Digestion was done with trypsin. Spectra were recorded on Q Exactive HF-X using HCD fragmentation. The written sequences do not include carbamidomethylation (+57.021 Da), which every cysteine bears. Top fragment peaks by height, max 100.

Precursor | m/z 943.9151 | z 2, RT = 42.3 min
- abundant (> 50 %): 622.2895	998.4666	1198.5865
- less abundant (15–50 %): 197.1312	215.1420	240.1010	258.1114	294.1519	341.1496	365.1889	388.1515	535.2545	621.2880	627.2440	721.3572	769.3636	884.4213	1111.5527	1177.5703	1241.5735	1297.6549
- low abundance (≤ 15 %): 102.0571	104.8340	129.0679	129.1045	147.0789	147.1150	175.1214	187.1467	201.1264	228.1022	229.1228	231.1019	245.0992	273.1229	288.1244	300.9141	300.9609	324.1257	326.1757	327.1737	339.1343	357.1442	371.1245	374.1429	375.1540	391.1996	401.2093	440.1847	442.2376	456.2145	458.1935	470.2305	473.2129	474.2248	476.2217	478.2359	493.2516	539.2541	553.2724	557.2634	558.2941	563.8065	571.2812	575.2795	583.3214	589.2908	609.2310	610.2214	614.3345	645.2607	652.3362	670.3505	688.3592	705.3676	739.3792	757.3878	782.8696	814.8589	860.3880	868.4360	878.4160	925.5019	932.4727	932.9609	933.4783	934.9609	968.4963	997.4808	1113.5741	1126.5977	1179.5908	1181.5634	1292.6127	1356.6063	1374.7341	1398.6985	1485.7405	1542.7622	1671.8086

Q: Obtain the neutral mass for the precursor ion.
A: 1885.816 Da. Working: subtract the proton mass 1.00728 from the m/z, then multiply by 2.

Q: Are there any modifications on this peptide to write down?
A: Yes, this peptide has oxidation on M8 and oxidation on M15.

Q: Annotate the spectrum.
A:
  622.2895 y5
  769.3636 y6
  1241.5735 y10
  1177.5703 y10-64
  388.1515 int TGND
  621.2880 y10(2+)
  365.1889 y3
  294.1519 y2
  493.2516 y4
  705.3676 y6-64
  868.4360 y7
  473.2129 int PM(ox)EV
  374.1429 int PM(ox)E
  288.1244 int ETG
  273.1229 int TGN
  933.4783 y8-64
  814.8589 y14(2+)
  997.4808 y8
  1356.6063 y11
  147.1150 y1
  476.2217 y4-17
  129.1045 y1-18
  102.0571 a1
  558.2941 y5-64
  231.1019 a2

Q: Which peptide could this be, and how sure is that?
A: EETGNDPM(ox)EVFEQAM(ox)K, fairly high
Probably mixed in: ITEGSTVSINYVSGSSER [z=2] - y1 175.1214, b2 215.1420, y3 391.1996, b4 401.2093, y4 478.2359, y5 535.2545, b6 589.2908, b7 688.3592, y7 721.3572, y8 884.4213, y9 998.4666, y10 1111.5527, y11 1198.5865, y12 1297.6549, y13 1398.6985, y14 1485.7405, y15 1542.7622, y16 1671.8086